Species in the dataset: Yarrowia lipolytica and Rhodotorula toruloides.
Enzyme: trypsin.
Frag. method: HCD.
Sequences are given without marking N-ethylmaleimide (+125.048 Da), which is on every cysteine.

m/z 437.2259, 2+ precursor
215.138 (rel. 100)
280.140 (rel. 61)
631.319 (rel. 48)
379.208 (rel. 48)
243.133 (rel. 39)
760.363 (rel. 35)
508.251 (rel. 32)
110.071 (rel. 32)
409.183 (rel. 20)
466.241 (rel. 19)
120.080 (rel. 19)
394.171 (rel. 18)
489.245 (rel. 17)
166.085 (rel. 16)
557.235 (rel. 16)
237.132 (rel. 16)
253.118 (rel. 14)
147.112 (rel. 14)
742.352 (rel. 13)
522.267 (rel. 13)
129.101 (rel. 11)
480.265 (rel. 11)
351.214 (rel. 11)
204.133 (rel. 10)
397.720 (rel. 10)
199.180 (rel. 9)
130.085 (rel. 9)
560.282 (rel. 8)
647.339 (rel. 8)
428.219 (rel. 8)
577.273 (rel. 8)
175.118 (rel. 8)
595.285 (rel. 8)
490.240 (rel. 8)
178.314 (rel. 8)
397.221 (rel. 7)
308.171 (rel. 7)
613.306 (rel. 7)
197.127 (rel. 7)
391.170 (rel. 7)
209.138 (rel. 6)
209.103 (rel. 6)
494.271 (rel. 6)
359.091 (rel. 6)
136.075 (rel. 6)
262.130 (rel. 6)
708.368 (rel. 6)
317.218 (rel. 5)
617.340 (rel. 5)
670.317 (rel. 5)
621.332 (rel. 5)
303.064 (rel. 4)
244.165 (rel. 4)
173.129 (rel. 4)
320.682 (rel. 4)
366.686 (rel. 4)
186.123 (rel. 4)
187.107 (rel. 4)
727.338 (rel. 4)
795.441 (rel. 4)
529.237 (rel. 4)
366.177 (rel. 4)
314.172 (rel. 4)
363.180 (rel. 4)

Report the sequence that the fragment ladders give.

Since the precursor at m/z 437.2259 has charge 2+, its neutral mass is 872.437 Da.

y series read C-terminus first; origin at water plus a proton (19.018):
y1 166.085: +147.067 = F
y2 253.118: +87.033 = S
y4 489.245: +236.127 = a gap that could be H + V
y5 560.282: +71.037 = A
y6 631.319: +71.037 = A
y7 760.363: +129.044 = E
Between the last y ion and the whole peptide (MH+): 113.08 = L/I

From a start of one proton (1.007), the b ions read from the N-terminal end:
b2 243.133: +242.126 = a gap that could be E + L/I, or K + N
b3 314.172: +71.039 = A
b5 522.267: +208.095 = a gap that could be A + H
b6 621.332: +99.065 = V
b7 708.368: +87.036 = S
What remains between the final b ion and the whole peptide (MH+, less water)? 147.07 = F

Given the precursor mass, the b ion at 522.267 and the y ion at 489.245 break bonds that are 137.06 apart: H

The spectrum matches LEAAHVSF, whose calculated mass is 872.439 Da. The masses do not tell L from I, so that choice is not read from the ladders.

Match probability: 99%
Fragment matches:
* 110.071 = immonium H
* 120.080 = immonium F
* 166.085 = y1
* 187.107 = int(VS)
* 209.103 = int(AH)
* 209.138 = int(HV-28)
* 215.138 = a2
* 237.132 = int(HV)
* 243.133 = b2
* 253.118 = y2
* 280.140 = int(AAH)
* 308.171 = int(AHV)
* 314.172 = b3
* 379.208 = int(AAHV)
* 409.183 = int(EAAH)
* 428.219 = parent-18^2+
* 489.245 = y4
* 494.271 = a5
* 522.267 = b5
* 560.282 = y5
* 613.306 = y6-18
* 621.332 = b6
* 631.319 = y6
* 708.368 = b7
* 742.352 = y7-18
* 760.363 = y7